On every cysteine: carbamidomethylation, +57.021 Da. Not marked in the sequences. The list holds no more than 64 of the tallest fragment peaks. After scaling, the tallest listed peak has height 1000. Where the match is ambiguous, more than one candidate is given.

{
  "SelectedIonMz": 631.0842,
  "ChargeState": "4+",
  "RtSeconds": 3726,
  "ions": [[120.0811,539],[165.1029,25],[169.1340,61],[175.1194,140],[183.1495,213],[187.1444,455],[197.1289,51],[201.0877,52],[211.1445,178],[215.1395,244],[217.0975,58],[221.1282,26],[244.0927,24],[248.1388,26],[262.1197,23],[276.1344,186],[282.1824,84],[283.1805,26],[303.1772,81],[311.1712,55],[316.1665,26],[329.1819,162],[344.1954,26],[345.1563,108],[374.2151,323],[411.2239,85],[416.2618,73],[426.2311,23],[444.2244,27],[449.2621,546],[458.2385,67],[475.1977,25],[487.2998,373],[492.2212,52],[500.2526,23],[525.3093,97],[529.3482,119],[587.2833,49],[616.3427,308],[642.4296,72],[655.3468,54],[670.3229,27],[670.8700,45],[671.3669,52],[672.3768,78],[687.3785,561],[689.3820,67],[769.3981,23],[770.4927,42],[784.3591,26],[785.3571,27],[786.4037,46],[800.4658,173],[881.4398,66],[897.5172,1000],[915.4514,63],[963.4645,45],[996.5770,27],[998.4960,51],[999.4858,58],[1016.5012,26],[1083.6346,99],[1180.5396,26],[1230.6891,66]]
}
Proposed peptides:
1. TLNPVFNETFQFSVPLAELAQR | 0.99
Mods: none
Elemental formula: C116H177N29O34
Calculated mass: 2520.3013 Da
Bonds covered: 19 of 21
Order not fixed by the main ion series: T1-L2, F10-Q11
Fragment annotation: F immonium at 120.08, y(1) at 175.12, int. PL-CO at 183.15, a(2) at 187.14, b(2)-H2O at 197.13, int. AE at 201.09, int. PL at 211.14, b(2) at 215.14, int. NE at 244.09, int. FQ-CO at 248.14, int. FN at 262.12, int. FQ at 276.13, int. PLA at 282.18, y(2) at 303.18, b(3)-H2O at 311.17, b(3) at 329.18, y(6)++ at 344.20, y(3) at 374.22, int. PLAE at 411.22, b(4) at 426.23, y(8)++ at 449.26, int. NPVF at 458.24, y(4) at 487.30, b(5) at 525.31, int. PVFNE at 587.28, y(5) at 616.34, b(6)-NH3 at 655.35, y(12)-H2O++ at 670.87, y(12)-NH3++ at 671.37, b(6) at 672.38, y(6) at 687.38, b(7)-NH3 at 769.40, b(7) at 786.40, y(7) at 800.47, y(8) at 897.52, b(8) at 915.45, y(9) at 996.58, b(9)-H2O at 998.50, b(9)-NH3 at 999.49, b(9) at 1016.50, y(10) at 1083.63, y(11) at 1230.69

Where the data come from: This one is from Homo sapiens. The peptides result from digestion with trypsin. The fragmentation method was HCD.